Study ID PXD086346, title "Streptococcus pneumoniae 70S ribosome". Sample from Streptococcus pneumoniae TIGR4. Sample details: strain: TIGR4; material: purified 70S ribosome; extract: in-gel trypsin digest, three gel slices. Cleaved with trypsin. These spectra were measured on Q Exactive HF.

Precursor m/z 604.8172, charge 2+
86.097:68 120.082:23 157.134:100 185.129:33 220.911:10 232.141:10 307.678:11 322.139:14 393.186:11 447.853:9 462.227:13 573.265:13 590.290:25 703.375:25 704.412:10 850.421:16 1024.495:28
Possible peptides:
  AISSFIQTEGR	about even, 50%
  ALSSFIQTEGR	about even, 50%
Mass alone cannot separate the I and L versions.
Marked peaks, taking the likeliest candidate:
  86.097 imm L/I
  120.082 imm F
  157.134 a(2)
  185.129 b(2)
  232.141 y(2)
  322.139 int(SSF)
  462.227 y(4)
  573.265 y(5)-NH3
  590.290 y(5)
  703.375 y(6)
  1024.495 y(9)